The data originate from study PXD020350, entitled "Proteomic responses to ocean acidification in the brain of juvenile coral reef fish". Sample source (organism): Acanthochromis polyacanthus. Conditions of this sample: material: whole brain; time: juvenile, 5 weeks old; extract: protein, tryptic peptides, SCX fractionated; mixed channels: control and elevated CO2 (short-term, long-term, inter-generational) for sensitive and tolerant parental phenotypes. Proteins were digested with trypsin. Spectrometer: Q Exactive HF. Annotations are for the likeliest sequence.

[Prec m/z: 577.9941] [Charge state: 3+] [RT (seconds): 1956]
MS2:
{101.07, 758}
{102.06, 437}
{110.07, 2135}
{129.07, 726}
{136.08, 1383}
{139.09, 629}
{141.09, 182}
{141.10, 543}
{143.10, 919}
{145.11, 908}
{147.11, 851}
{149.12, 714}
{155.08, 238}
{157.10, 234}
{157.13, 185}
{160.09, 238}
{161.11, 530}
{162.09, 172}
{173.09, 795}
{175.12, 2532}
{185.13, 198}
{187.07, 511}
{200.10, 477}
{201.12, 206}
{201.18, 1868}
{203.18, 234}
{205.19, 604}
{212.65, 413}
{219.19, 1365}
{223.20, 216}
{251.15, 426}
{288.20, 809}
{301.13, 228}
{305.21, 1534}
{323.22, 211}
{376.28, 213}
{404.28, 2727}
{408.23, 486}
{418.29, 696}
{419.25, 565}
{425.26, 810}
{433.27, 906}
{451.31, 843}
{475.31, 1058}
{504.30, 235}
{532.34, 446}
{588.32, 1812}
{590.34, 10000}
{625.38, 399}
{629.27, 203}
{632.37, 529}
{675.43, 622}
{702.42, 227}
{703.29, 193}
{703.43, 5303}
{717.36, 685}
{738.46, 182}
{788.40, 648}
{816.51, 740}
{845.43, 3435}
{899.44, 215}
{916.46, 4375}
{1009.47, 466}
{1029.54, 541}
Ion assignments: 590.34 is b3; 703.43 is b4; 916.46 is y8; 845.43 is y7; 404.28 is b1; 175.12 is y1; 110.07 is imm. H; 588.32 is y4; 305.21 is intact tag; 136.08 is imm. Y; 475.31 is b2; 425.26 is y3; 288.20 is y2; 101.07 is int. AG-CO; 816.51 is b5; 129.07 is int. AG; 717.36 is y5; 788.40 is y6; 675.43 is a4; 1029.54 is y9; 187.07 is int. AD; 408.23 is y3-NH3; 200.10 is int. AGA; 102.06 is imm. E; 251.15 is int. HL; 301.13 is int. YH; 899.44 is y8-NH3; 376.28 is a1; 185.13 is int. IA; 157.13 is int. IA-CO
Best match: [iTRAQ8plex]-VADLIAGAEYHLR (confident, 99%)
Mods: an iTRAQ 8-plex tag on the N-terminus
Formula: C71[13C]7H126N21[15N]O22
Intensity explained: 72%
Residues the ladder does not order: none